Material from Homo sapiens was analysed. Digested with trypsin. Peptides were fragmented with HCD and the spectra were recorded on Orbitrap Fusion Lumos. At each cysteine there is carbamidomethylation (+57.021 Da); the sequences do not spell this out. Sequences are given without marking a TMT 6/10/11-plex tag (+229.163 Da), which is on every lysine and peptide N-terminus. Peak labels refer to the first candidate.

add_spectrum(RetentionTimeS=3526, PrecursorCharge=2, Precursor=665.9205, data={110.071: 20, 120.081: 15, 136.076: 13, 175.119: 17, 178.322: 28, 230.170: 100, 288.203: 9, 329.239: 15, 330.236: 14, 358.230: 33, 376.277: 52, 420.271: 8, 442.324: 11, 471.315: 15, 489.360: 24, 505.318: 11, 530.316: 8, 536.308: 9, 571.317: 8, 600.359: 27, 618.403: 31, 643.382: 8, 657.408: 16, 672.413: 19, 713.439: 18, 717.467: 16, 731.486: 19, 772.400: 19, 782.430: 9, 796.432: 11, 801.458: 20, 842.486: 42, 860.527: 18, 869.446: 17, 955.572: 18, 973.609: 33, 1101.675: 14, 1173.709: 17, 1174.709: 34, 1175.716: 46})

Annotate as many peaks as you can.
[(376.277, "y1"), (489.360, "y2"), (618.403, "y3"), (731.486, "y4"), (860.527, "y5"), (973.609, "y6"), (358.230, "b1"), (471.315, "b2"), (600.359, "b3"), (713.439, "b4"), (842.486, "b5"), (955.572, "b6"), (330.236, "a1"), (657.408, "p-NH3++"), (230.170, "intact tag")]

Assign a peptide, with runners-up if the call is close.
QLELEIK
Posterior probability: 95%
Competing matches: none close